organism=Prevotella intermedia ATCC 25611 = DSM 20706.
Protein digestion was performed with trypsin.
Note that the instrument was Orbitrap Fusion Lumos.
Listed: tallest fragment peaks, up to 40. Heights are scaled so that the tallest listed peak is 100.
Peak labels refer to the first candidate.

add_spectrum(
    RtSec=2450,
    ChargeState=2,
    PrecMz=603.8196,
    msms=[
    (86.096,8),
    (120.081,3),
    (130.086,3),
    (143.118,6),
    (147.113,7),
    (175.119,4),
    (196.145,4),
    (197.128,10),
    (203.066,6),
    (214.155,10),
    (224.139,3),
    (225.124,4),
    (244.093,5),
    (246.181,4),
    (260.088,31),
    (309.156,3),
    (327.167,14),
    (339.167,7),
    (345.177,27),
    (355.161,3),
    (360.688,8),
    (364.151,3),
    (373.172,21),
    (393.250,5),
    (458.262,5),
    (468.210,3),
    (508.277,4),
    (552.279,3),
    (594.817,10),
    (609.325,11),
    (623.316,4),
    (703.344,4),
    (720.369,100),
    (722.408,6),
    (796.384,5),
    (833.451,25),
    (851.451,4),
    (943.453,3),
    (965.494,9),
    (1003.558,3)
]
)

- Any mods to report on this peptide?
  None to report.

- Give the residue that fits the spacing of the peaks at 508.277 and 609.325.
  A difference of 101.048 is observed; it matches threonine (T), residue mass 101.048.

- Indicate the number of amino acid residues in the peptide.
  Its length is 10 residues.

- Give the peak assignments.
  imm. L/I (86.096) | imm. F (120.081) | y1-NH3 (130.086) | y1 (147.113) | a2 (214.155) | b2-H2O (224.139) | b2-NH3 (225.124) | y2 (246.181) | b3-NH3 (339.167) | internal TDF (364.151) | y3 (393.250) | b4-NH3 (468.210) | y4 (508.277) | precursor-H2O++ (594.817) | y5 (609.325) | y6 (722.408) | b7-H2O (796.384) | y7 (851.451) | b8-H2O (943.453) | y8 (965.494)

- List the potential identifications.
  1. QLNELTDFVK, firm

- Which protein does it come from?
  Aspartate--tRNA ligase (aspS, A0A2D3NFK7), residues 332 to 341.

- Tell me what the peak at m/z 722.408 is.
  It is y6 at m/z 722.408: the last 6 residues (LTDFVK), charge 1+.

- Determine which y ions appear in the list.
  y1, y2, y3, y4, y5, y6, y7 and y8.

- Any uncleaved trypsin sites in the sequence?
  None present.